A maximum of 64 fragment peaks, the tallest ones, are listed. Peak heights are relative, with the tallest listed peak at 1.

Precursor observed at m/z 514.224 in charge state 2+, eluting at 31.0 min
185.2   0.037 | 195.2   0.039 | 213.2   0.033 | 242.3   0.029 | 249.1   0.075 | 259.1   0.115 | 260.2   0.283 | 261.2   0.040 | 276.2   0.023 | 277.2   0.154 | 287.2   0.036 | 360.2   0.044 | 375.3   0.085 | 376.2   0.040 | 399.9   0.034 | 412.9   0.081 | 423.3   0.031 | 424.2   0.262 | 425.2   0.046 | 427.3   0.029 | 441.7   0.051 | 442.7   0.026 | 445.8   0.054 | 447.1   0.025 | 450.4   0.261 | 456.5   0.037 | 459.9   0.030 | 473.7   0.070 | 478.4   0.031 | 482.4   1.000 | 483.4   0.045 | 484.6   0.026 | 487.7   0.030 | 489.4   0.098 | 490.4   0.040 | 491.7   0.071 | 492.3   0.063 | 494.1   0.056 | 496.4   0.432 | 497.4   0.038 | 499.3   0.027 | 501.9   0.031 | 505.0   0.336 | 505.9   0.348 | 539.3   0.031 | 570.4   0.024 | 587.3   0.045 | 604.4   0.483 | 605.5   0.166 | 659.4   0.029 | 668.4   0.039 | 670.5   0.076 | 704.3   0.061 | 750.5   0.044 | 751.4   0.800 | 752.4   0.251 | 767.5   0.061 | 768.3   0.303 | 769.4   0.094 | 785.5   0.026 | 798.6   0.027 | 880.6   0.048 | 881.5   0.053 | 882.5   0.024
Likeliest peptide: M[Oxidation]EFN[Deamidated]NDIK
Estimated probability: 0.65
Next best: M[Oxidation]EFNN[Deamidated]DIK (0.30)
The doubt is over which residue is modified.
Peak identities for the leading candidate:
242.3,y2-H2O
249.1,a2
259.1,b2-H2O
260.2,y2
277.2,b2
375.3,y3
424.2,b3
425.2,b3 M+1
489.4,y4
490.4,y4 M+1
505.0,p-H2O++
539.3,b4
587.3,y5-NH3
604.4,y5
605.5,y5 M+1
751.4,y6
752.4,y6 M+1
768.3,b6
769.4,b6 M+1
881.5,b7
882.5,b7 M+1

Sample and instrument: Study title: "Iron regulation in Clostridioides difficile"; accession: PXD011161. The sample comes from Clostridioides difficile 050-P50-2011. Sample details: material: cells (cytoplasmic proteome); genotype: wild type; treatment: high iron; dose: 15 µM iron; time: exponential growth phase; medium: Clostridium difficile minimal medium (CDMM). Cleavage enzyme: trypsin. Instrument and fragmentation method: LTQ Orbitrap Elite, CID. MS2 resolution: low (0.5 m/z tolerance).